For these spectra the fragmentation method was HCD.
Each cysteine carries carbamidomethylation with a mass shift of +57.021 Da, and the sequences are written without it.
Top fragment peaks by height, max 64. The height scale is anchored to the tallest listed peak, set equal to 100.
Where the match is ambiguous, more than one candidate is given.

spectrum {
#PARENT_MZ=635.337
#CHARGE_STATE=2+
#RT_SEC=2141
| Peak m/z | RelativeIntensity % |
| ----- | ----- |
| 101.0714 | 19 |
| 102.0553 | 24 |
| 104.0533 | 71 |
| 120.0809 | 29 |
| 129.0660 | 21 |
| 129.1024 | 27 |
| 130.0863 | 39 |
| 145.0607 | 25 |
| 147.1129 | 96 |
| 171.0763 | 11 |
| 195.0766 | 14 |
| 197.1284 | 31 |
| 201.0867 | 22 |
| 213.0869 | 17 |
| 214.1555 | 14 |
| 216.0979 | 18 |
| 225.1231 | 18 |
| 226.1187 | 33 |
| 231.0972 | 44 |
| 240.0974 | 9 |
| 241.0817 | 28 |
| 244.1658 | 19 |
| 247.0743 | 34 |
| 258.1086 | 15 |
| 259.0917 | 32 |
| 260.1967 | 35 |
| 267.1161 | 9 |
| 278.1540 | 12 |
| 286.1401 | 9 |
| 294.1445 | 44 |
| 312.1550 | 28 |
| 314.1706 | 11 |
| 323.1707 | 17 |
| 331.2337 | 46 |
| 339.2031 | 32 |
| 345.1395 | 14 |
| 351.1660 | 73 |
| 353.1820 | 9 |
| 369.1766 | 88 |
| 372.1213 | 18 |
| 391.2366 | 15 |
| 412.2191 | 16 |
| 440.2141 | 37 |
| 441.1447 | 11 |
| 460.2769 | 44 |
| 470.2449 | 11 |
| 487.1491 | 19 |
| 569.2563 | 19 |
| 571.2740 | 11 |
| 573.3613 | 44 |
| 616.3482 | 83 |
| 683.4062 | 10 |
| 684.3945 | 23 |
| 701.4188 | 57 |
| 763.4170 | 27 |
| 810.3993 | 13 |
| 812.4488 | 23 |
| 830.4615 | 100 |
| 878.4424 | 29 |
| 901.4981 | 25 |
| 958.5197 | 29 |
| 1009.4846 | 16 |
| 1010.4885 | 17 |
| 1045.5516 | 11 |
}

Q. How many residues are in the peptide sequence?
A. The peptide is 12 residues long.

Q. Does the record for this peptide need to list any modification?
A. Modified: yes (cyclisation to pyroglutamate on the N-terminus).

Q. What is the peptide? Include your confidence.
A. [Gln->pyro-Glu]-QLSGAEQLEALK, 99%

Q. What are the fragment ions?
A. 101.0714 -> imm. Q | 102.0553 -> imm. E | 129.0660 -> internal GA | 129.1024 -> y1-H2O+ | 130.0863 -> y1-NH3+ | 145.0607 -> internal SG | 147.1129 -> y1+ | 197.1284 -> a2+ | 201.0867 -> internal AE | 216.0979 -> internal SGA | 225.1231 -> b2+ | 240.0974 -> internal EQ-H2O | 258.1086 -> internal EQ | 260.1967 -> y2+ | 294.1445 -> b3-H2O+ | 312.1550 -> b3+ | 314.1706 -> internal LEA | 331.2337 -> y3+ | 345.1395 -> internal SGAE | 351.1660 -> b4-H2O+ | 369.1766 -> b4+ | 412.2191 -> a5+ | 440.2141 -> b5+ | 460.2769 -> y4+ | 569.2563 -> b6+ | 573.3613 -> y5+ | 683.4062 -> y6-H2O+ | 684.3945 -> y6-NH3+ | 701.4188 -> y6+ | 810.3993 -> b8+ | 812.4488 -> y7-H2O+ | 830.4615 -> y7+ | 901.4981 -> y8+ | 958.5197 -> y9+ | 1045.5516 -> y10+

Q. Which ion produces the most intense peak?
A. The signal at m/z 830.4615 is annotated y7+: the last 7 residues (EQLEALK), charge 1+.